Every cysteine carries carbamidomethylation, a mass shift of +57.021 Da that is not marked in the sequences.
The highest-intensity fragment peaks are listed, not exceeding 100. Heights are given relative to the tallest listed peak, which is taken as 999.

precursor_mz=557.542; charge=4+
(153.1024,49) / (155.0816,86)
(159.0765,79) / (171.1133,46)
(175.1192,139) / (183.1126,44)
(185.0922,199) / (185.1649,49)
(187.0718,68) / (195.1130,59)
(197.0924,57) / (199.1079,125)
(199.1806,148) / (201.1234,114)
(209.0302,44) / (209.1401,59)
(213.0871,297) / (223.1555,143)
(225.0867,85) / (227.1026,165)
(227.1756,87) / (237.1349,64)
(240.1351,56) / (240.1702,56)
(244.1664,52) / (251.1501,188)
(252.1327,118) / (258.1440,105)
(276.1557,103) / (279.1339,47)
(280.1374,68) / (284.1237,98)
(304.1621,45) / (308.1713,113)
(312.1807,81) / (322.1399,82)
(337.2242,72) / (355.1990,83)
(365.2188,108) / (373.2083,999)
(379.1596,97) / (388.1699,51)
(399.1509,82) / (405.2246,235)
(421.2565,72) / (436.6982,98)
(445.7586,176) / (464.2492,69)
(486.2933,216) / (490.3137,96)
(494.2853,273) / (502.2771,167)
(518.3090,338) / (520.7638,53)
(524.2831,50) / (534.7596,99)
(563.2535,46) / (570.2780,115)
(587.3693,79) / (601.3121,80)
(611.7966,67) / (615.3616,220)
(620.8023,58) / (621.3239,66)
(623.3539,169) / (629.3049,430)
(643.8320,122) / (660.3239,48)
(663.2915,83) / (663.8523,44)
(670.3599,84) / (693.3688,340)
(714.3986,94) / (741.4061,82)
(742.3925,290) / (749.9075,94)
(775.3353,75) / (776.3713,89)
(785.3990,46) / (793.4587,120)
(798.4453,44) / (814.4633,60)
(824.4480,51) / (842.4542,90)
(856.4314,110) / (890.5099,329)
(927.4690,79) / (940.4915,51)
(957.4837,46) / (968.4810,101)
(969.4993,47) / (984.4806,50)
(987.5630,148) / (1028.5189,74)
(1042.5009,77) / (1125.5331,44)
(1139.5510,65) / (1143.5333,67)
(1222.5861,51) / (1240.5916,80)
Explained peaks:
* 185.0922 = a2+
* 213.0871 = b2+
* 252.1327 = internal PPG
* 258.1440 = y2-H2O+
* 276.1557 = y2+
* 284.1237 = b3+
* 308.1713 = internal GIH
* 312.1807 = y5++
* 355.1990 = y3-H2O+
* 365.2188 = internal PPVA
* 373.2083 = y3+
* 388.1699 = b7++
* 399.1509 = b4+
* 405.2246 = internal PGIH
* 421.2565 = internal GIHI
* 436.6982 = b8++
* 445.7586 = y8++
* 486.2933 = y4+
* 494.2853 = y9++
* 502.2771 = internal PPGIH
* 518.3090 = internal PGIHI
* 534.7596 = b10++
* 570.2780 = b11++
* 611.7966 = b12-H2O++
* 615.3616 = internal PPGIHI
* 620.8023 = b12++
* 623.3539 = y5+
* 660.3239 = b13-H2O++
* 775.3353 = b7+
* 793.4587 = y7+
* 890.5099 = y8+
* 987.5630 = y9+
* 1139.5510 = b11+
* 1222.5861 = b12-H2O+
* 1240.5916 = b12+
Ranked matches:
* PDADGYRPPVATPPGIHIPEK (high)
Modifications: none
Molecular formula: C101H155N27O30
Calculated monoisotopic mass: 2226.1433 Da
Share of listed intensity explained: 49%
Precursor neutral mass: 2226.139 Da
Termini: one end was not made by the enzyme

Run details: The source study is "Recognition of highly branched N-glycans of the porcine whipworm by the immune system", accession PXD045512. The sample analysed here came from Trichuris suis. Digestion protease: trypsin. Mass spectrometer used: Q Exactive.